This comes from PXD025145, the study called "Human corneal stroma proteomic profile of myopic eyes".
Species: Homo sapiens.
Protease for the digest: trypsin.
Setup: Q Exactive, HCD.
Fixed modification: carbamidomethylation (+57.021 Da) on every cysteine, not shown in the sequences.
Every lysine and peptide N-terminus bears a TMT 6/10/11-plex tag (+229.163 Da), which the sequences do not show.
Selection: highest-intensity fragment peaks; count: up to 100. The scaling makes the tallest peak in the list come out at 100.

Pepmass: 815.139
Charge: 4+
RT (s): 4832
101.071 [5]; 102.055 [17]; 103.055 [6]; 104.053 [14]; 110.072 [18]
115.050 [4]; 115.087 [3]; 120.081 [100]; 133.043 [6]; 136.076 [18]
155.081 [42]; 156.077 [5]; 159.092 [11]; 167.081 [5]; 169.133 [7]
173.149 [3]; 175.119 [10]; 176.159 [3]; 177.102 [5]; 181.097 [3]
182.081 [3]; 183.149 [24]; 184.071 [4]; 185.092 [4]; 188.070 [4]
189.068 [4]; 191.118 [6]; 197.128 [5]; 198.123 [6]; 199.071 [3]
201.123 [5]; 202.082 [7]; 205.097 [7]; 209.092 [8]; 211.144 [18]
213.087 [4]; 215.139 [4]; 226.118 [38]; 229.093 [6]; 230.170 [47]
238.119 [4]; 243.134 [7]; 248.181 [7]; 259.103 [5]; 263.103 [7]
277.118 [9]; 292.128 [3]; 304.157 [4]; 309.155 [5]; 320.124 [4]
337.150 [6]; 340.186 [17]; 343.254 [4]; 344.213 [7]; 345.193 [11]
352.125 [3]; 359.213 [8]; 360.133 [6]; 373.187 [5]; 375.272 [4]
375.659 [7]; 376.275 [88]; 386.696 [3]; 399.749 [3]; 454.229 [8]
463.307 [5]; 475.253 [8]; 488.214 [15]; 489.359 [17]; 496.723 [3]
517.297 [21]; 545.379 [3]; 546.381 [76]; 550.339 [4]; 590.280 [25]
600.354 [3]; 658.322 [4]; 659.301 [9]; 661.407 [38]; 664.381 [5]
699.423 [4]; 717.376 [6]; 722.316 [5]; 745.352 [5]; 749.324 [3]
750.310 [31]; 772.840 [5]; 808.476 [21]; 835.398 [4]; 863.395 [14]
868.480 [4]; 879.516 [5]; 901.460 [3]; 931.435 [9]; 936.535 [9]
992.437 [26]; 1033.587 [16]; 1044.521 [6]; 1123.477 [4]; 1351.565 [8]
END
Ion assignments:
y1 376.28
y2 489.36
y3 546.38
y4 661.41
y5 808.48
y6 879.52
y7 936.54
y8 1033.59
y8^2 517.30
b1 344.21
b2 475.25
b3 590.28
b4 750.31
b5 863.40
b6 992.44
b7 1123.48
b10 1351.57
a4 722.32
a5 835.40
int. GG 115.05
int. PG 155.08
int. GF-28 177.10
int. PL-28 183.15
int. NS-18 184.07
int. MG 189.07
int. NS 202.08
int. GF 205.10
int. PL 211.14
int. IE-28 215.14
int. PGA 226.12
int. GGN 229.09
int. IE 243.13
int. NSG 259.10
int. FD 263.10
int. FE 277.12
int. SGF 292.13
int. FDG 320.12
int. PLE 340.19
int. MGGN 360.13
int. PGAF 373.19
int. NPLE 454.23
int. PGAFD 488.21
imm. E 102.06
imm. M 104.05
imm. F 120.08
imm. C(cam) 133.04
cleaved tag 230.17
Top hit: NMN[Deamidated]CIEMGGNPLENSGFEPGAFDGLK [95%]
Modified residues: deamidation on N3
Calculated monoisotopic mass: 3256.5245 Da
Matched intensity: 74%
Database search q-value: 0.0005
Species: Homo sapiens
Neutral mass: 3256.527 Da
Stretches of unproven order: G8-N10, P11-E18